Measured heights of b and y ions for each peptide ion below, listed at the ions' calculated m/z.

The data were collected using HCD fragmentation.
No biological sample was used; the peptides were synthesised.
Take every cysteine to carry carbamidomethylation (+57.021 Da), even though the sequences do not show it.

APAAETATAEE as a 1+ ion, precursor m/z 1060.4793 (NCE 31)
148.060 [2.0] <y1>
169.097 [33.0] <b2>
240.134 [80.0] <b3>
277.103 [7.0] <y2>
311.171 [60.0] <b4>
348.140 [6.0] <y3>
440.214 [93.0] <b5>
449.188 [11.0] <y4>
541.262 [100.0] <b6>
612.299 [75.0] <b7>
621.273 [7.0] <y6>
713.346 [48.0] <b8>
784.384 [36.0] <b9>
913.426 [26.0] <b10>

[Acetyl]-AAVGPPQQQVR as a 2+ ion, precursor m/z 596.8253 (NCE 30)
175.119 [12.0] <y1>
185.092 [35.0] <b2>
274.187 [4.0] <y2>
284.160 [36.0] <b3>
341.182 [18.0] <b4>
378.212 [16.0] <y6 2+>
402.246 [5.0] <y3>
426.738 [100.0] <y7 2+>
455.249 [27.0] <y8 2+>
504.783 [5.0] <y9 2+>
530.305 [7.0] <y4>
658.363 [5.0] <y5>
755.416 [45.0] <y6>
852.469 [73.0] <y7>
909.490 [100.0] <y8>
919.463 [1.0] <b9>
1008.559 [4.0] <y9>

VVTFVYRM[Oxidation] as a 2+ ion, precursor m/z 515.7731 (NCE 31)
166.053 [2.0] <y1>
199.144 [46.0] <b2>
300.192 [11.0] <b3>
322.154 [3.0] <y2>
366.181 [2.0] <y5 2+>
416.705 [3.0] <y6 2+>
447.260 [2.0] <b4>
485.218 [27.0] <y3>
584.286 [43.0] <y4>
731.354 [30.0] <y5>
832.402 [100.0] <y6>
931.471 [6.0] <y7>

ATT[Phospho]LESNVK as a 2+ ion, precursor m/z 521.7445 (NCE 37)
147.113 [42.0] <y1>
173.092 [26.0] <b2>
246.181 [16.0] <y2>
345.195 [15.0] <y6 2+>
354.106 [8.0] <b3>
360.224 [11.0] <y3>
447.256 [58.0] <y4>
576.299 [100.0] <y5>
689.383 [66.0] <y6>

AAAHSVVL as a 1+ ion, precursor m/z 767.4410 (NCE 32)
143.081 [2.3] <b2>
231.170 [4.5] <y2>
351.178 [75.0] <b4>
438.210 [100.0] <b5>
537.278 [88.6] <b6>
554.330 [19.3] <y5>
625.367 [5.7] <y6>
636.346 [60.2] <b7>

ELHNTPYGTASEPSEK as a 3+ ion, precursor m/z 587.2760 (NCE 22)
147.113 [2.0] <y1>
298.145 [2.0] <b5 2+>
338.661 [3.0] <y6 2+>
346.672 [13.0] <b6 2+>
363.187 [2.0] <y3>
374.180 [7.0] <y7 2+>
380.193 [3.0] <b3>
424.703 [13.0] <y8 2+>
428.203 [13.0] <b7 2+>
453.214 [11.0] <y9 2+>
456.714 [16.0] <b8 2+>
460.240 [35.0] <y4>
494.236 [3.0] <b4>
507.238 [37.0] <b9 2+>
534.746 [2.0] <y10 2+>
542.757 [14.0] <b10 2+>
583.272 [10.0] <y11 2+>
586.273 [5.0] <b11 2+>
589.283 [16.0] <y5>
595.283 [18.0] <b5>
650.794 [2.0] <b12 2+>
676.315 [100.0] <y6>
692.336 [4.0] <b6>
747.352 [54.0] <y7>
848.400 [15.0] <y8>
855.400 [21.0] <b7>
905.421 [34.0] <y9>
912.421 [18.0] <b8>
1013.469 [9.0] <b9>
1068.484 [5.0] <y10>
1084.506 [2.0] <b10>

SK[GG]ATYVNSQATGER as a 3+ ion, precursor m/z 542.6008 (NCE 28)
175.119 [7.0] <y1>
231.619 [2.0] <y4 2+>
267.138 [2.0] <y5 2+>
304.162 [2.0] <y2>
330.177 [9.0] <b2>
331.167 [2.0] <y6 2+>
361.183 [19.0] <y3>
374.683 [2.0] <y7 2+>
382.701 [4.0] <b6 2+>
401.214 [8.0] <b3>
431.704 [3.0] <y8 2+>
439.722 [6.0] <b7 2+>
462.231 [45.0] <y4>
481.239 [2.0] <y9 2+>
483.238 [10.0] <b8 2+>
502.262 [8.0] <b4>
533.268 [100.0] <y5>
547.267 [3.0] <b9 2+>
582.786 [2.0] <b10 2+>
613.294 [5.0] <y11 2+>
661.326 [36.0] <y6>
665.325 [45.0] <b5>
748.358 [30.0] <y7>
764.394 [41.0] <b6>
862.401 [22.0] <y8>
878.437 [13.0] <b7>
965.469 [4.0] <b8>